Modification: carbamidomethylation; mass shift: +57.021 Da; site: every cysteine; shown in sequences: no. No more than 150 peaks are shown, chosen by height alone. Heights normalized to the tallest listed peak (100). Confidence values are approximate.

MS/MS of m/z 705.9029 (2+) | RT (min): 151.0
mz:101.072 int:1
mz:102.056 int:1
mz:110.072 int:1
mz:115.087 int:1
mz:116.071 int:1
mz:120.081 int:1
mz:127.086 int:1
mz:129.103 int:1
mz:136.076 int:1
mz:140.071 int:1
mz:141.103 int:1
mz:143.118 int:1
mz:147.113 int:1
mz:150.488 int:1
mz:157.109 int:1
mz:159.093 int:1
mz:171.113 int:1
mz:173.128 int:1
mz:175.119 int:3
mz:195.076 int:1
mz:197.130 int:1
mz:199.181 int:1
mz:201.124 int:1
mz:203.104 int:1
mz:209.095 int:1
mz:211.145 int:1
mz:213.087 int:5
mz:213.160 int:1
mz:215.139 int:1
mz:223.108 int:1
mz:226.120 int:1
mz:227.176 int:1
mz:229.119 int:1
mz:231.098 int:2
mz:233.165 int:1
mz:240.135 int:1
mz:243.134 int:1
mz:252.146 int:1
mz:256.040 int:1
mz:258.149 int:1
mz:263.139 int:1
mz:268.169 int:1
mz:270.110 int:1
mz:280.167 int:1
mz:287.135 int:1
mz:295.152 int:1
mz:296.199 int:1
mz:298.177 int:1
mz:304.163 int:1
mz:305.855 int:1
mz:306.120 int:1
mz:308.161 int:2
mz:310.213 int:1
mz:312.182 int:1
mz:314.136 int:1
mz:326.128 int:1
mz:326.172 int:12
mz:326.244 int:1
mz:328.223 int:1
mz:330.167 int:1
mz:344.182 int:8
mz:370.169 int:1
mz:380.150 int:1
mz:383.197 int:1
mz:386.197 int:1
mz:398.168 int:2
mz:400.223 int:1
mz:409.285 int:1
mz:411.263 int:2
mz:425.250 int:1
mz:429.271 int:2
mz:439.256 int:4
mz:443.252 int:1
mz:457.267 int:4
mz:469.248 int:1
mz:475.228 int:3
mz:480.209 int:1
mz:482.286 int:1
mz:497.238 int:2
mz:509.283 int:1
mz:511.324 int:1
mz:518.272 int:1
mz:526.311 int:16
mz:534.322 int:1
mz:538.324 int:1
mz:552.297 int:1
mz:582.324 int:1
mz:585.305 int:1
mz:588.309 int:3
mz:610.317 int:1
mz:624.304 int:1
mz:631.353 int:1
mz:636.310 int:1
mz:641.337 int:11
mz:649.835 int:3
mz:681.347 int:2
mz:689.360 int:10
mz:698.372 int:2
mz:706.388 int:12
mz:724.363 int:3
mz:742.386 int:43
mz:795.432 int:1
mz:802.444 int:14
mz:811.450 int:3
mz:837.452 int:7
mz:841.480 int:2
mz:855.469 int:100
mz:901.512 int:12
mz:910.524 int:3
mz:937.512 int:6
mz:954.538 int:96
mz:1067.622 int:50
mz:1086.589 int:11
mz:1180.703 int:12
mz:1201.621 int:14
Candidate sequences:
1) ETLLVLTDTLHR: 99%
Theoretical neutral mass: 1409.7878 Da
Mass error: +2.4 ppm
Share of listed intensity explained: 75%
Bond coverage: 9 of 11
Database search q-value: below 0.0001
Protein's organism: Toxoplasma gondii
Precursor neutral mass: 1409.791 Da
Order not shown by the fragments: E1-T2, T9-L10
Ion assignments: 102.056 a1; 110.072 imm. H; 157.109 y1-H2O; 175.119 y1; 197.130 internal TL-H2O; 199.181 internal LL-CO; 203.104 a2; 213.087 b2-H2O; 213.160 internal LV; 215.139 internal TL; 227.176 internal LL; 231.098 b2; 295.152 y2-NH3; 310.213 internal TLL-H2O; 312.182 y2; 326.172 b3-H2O; 326.244 internal LLV; 328.223 internal TLL; 330.167 internal LTD; 344.182 b3; 429.271 a4; 439.256 b4-H2O; 457.267 b4; 509.283 y4-NH3; 526.311 y4; 538.324 b5-H2O; 624.304 y5-NH3; 641.337 y5; 742.386 y6; 837.452 y7-H2O; 855.469 y7; 937.512 y8-NH3; 954.538 y8; 1067.622 y9; 1180.703 y10

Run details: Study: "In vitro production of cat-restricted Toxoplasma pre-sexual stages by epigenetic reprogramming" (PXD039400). Organisms in this study: Homo sapiens and Toxoplasma gondii RH. The sample: strain: RH AP2XII-1 mAID / AP2XI-2 mAID; material: infected human foreskin fibroblast cells; genotype: AP2XII-1 and AP2XI-2 conditional double knockdown (auxin-inducible degron); treatment: indole-3-acetic acid (AP2 depletion); time: 48 h; medium: DMEM with 10% fetal bovine serum. Digestion of the proteins employed trypsin. Measured on Q Exactive HF.